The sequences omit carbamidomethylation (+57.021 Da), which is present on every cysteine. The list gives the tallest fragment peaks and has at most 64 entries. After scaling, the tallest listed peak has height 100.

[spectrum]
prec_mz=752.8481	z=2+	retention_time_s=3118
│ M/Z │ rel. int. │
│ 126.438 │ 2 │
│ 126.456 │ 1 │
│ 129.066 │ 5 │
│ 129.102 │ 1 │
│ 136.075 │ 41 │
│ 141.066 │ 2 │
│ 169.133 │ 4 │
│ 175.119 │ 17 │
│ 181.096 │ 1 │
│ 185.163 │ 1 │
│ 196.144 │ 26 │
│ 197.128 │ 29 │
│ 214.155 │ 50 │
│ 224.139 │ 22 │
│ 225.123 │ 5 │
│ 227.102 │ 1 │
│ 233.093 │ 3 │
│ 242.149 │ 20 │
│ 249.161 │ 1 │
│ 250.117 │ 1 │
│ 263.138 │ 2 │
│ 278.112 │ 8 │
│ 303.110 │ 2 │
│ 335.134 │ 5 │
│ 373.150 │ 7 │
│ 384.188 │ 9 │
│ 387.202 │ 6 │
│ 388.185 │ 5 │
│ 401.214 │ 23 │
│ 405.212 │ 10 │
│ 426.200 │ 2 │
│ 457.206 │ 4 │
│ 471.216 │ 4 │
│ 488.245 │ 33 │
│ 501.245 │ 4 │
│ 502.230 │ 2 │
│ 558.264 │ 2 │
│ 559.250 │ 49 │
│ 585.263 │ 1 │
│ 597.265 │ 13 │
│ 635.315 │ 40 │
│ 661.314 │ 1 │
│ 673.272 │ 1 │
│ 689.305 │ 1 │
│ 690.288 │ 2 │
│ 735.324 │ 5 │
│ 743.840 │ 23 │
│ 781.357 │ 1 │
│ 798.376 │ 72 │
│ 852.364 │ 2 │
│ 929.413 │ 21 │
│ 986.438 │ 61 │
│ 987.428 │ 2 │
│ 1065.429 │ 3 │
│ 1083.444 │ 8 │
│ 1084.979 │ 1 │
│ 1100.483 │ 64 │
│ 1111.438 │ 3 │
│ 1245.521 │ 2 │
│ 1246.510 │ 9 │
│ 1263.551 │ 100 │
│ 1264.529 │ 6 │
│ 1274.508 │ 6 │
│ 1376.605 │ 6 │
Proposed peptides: {"QLYNGMYFSPER": "99%"}
Cleavages seen: 9 of 11; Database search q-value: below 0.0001; Source protein: Argininosuccinate synthase (SMACR_05724, A0A8S9A3T6); Residues whose order the peaks leave open: Q1-L2, P10-E11
Peak labels: Imm-Y 136.075, y1 175.119, a2 214.155, b2-H2O 224.139, b2-NH3 225.123, int. PE 227.102, b2 242.149, int. YN-CO 250.117, int. YN 278.112, int. NGM 303.110, int. YNG 335.134, y3-NH3 384.188, b3-H2O 387.202, b3-NH3 388.185, y3 401.214, b3 405.212, y4-NH3 471.216, y4 488.245, b4-H2O 501.245, b4-NH3 502.230, b5-H2O 558.264, b5-NH3 559.250, y5 635.315, b6-H2O 689.305, b6-NH3 690.288, p-H2O++ 743.840, y6-NH3 781.357, y6 798.376, b7-H2O 852.364, y7 929.413, y8 986.438, y9-NH3 1083.444, y9 1100.483, y10-NH3 1246.510, y10 1263.551

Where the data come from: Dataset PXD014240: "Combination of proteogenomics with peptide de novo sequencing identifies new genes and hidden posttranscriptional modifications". The sample was sourced from Sordaria macrospora. Recorded for this sample: strain: R19027 (wild type); genotype: wild type; genome: PRJNA391581; material: mycelium; time: 7 days; medium: BMM liquid medium; method: trypsin digestion, pH 8. Protein digestion was performed with trypsin.